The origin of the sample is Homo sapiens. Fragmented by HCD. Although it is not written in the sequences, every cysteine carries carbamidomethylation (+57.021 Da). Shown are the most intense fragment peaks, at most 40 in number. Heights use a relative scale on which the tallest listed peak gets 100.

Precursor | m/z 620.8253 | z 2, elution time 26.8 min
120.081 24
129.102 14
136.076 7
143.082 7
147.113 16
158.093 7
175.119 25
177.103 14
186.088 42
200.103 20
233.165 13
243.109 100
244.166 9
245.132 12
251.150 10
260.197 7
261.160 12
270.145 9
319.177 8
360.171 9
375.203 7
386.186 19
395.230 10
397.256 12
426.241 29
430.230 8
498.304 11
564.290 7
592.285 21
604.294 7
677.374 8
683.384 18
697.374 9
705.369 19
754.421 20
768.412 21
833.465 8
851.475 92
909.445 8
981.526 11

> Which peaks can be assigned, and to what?
147.113 is y1 +K | 260.197 is y2 +L | 397.256 is y3 +H | 498.304 is y4 +T | 683.384 is y6 +GQ | 754.421 is y7 +A | 851.475 is y8 +P | 426.241 is y8 2+ | 186.088 is b2 +(+43.01)-AA | 243.109 is b3 +G | 129.102 is y1-H2O | 833.465 is y8-H2O | 158.093 is a2 | 251.150 is int(HL) | 592.285 is int(PAGQTH) | 120.081 is Imm-F

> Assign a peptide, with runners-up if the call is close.
  (+43.01)-AAGFPAGQTHLK	0.99

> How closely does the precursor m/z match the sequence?
A theoretical m/z of 620.8253 puts the error at 0.0 ppm.

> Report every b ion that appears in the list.
b2 and b3.

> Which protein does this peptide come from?
Deoxyribose-phosphate aldolase (DERA, Q9Y315), residues 126 to 137.